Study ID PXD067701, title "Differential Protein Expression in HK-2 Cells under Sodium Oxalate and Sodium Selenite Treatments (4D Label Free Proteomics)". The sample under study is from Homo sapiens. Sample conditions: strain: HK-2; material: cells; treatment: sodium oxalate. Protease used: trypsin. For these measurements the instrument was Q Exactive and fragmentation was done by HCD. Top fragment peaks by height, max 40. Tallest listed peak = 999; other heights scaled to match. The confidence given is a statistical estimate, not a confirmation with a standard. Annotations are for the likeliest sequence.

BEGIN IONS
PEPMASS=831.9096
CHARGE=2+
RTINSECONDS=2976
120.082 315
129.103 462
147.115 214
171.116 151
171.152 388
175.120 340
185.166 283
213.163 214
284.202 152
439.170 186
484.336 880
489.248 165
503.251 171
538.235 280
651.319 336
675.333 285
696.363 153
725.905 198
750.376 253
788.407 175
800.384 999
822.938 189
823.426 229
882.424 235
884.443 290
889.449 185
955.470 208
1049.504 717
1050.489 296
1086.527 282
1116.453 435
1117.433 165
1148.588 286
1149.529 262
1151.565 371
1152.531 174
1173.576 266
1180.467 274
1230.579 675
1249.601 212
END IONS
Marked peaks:
171.12,b2
175.12,y1
489.25,y4
675.33,y5
788.41,y6
889.45,y7
1049.50,y8
1249.60,y10
Top candidate: IGNETVC[+57.0215]TLWQEGR, weak; LGNETVC[+57.0215]TLWQEGR, weak
The I/L forms fit the peaks equally well.
Precursor neutral mass: 1661.805 Da